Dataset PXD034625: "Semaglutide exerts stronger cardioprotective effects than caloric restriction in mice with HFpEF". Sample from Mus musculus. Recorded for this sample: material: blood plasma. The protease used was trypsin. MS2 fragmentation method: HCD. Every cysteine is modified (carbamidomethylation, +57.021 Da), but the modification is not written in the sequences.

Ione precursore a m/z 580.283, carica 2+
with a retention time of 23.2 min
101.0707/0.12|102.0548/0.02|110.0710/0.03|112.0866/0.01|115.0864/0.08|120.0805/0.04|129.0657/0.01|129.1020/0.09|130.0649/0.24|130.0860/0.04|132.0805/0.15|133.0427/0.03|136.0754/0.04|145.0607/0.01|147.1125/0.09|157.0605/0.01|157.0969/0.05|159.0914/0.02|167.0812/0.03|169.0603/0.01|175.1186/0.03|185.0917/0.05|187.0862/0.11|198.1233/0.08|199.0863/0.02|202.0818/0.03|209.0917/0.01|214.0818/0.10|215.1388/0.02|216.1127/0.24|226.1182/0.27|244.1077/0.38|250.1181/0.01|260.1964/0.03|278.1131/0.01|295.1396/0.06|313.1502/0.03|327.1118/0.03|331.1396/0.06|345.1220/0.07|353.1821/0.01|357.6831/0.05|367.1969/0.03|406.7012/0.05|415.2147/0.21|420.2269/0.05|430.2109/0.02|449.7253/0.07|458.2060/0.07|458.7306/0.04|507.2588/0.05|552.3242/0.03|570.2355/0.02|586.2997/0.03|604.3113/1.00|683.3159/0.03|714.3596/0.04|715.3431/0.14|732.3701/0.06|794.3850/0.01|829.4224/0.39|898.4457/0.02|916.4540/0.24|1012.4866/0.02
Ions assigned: y1 +K (147.11) | y2 +I (260.20) | y3 +C (420.23) | y4 +S (507.26) | y5 +P (604.31) | y6 +Q (732.37) | y7 +P (829.42) | y7^2 (415.21) | y8 +S (916.45) | y8^2 (458.73) | b2 +GW (244.11) | b3 +S (331.14) | y1-H2O (129.10) | y1-NH3 (130.09) | y5-H2O (586.30) | y6-H2O (714.36) | y6-NH3 (715.34) | y6-H2O^2 (357.68) | y7-NH3^2 (406.70) | y8-H2O (898.45) | y8-H2O^2 (449.73) | a2 (216.11) | internal SP-CO (157.10) | internal SP-H2O (167.08) | internal SP (185.09) | internal PQ-CO (198.12) | internal PQ (226.12) | internal SPQ-H2O (295.14) | internal SPQ (313.15) | internal PSC-H2O (327.11) | internal PSC (345.12) | internal PSCI (458.21) | internal PQPSC (570.24) | internal PQPSCI (683.32) | immonium Q (101.07) | immonium C(cam) (133.04) | immonium W (159.09)
Peptide call: GWSPQPSCIK
Certainty: 0.99
Modifications: only the fixed ones
Elemental formula: C51H78N14O15S
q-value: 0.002
Measured neutral mass: 1158.551 Da